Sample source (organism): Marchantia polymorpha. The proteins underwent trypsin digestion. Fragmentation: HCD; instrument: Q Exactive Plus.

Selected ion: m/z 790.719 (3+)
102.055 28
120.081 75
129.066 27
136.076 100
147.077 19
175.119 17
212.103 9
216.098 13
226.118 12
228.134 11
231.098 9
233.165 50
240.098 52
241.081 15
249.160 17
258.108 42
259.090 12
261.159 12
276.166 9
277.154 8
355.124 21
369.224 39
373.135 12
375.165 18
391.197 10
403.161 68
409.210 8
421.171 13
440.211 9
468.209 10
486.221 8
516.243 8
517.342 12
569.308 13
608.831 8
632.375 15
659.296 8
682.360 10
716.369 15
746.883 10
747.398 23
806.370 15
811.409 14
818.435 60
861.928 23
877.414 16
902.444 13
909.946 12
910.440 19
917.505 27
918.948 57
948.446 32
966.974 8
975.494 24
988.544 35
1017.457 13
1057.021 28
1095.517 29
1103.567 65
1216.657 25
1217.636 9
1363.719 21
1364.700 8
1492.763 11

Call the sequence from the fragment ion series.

In neutral form, the 3+ precursor at m/z 790.719 has a mass of 2369.135 Da.

y-ion series, C-terminus onward, starting at 19.018 (water plus a proton):
y1 175.119: +156.101 = R
y2 276.166: +101.047 = T
y4 517.342: +241.176 = tentatively K + L/I, order unknown
y5 632.375: +115.033 = D
y6 747.398: +115.023 = D
y7 818.435: +71.037 = A
y8 917.505: +99.070 = V
y9 988.544: +71.039 = A
y10 1103.567: +115.023 = D
y11 1216.657: +113.090 = L/I
y12 1363.719: +147.062 = F
y13 1492.763: +129.044 = E
The whole peptide (MH+) lies 877.38 above the last y ion, matching unidentified residues

b ladder as read from the N-terminus, with a proton (1.007) as the base:
b2 258.108: +257.101 = tentatively A + W, or C(+57.02) + P, or E + Q, order unknown
b3 421.171: +163.063 = Y

Across the two ladders, b 421.171 to the complement of y 1492.763: 457.22 = unidentified residues

Sequence with mass gaps: {257.101}Y{457.22}EFLDAVADD{241.176}TR. Mass does not tell L from I, so L stands for either.

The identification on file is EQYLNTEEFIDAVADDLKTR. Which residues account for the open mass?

257.101: EQ, 257.101 by calculation
457.22: LNTE, 457.217 by calculation
241.176: LK, 241.179 by calculation
Peptide mass: 2369.139 Da (calculated).

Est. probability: 99%
Fragment matches: 102.055 a1; 120.081 imm F; 136.076 imm Y; 175.119 y1; 216.098 NT internal; 228.134 LN internal; 231.098 TE internal; 233.165 FI-CO internal; 240.098 b2-H2O; 241.081 b2-NH3; 249.160 YL-CO internal; 258.108 b2; 259.090 EE internal; 261.159 FI internal; 276.166 y2; 277.154 YL internal; 391.197 YLN internal; 403.161 b3-H2O; 421.171 b3; 516.243 b4-H2O; 517.342 y4; 608.831 y11²⁺; 632.375 y5; 682.360 y12²⁺; 746.883 y13²⁺; 747.398 y6; 811.409 y14²⁺; 818.435 y7; 861.928 y15²⁺; 909.946 y16-H2O²⁺; 910.440 y16-NH3²⁺; 917.505 y8; 918.948 y16²⁺; 966.974 y17-NH3²⁺; 975.494 y17²⁺; 988.544 y9; 1057.021 y18²⁺; 1103.567 y10; 1216.657 y11; 1363.719 y12; 1492.763 y13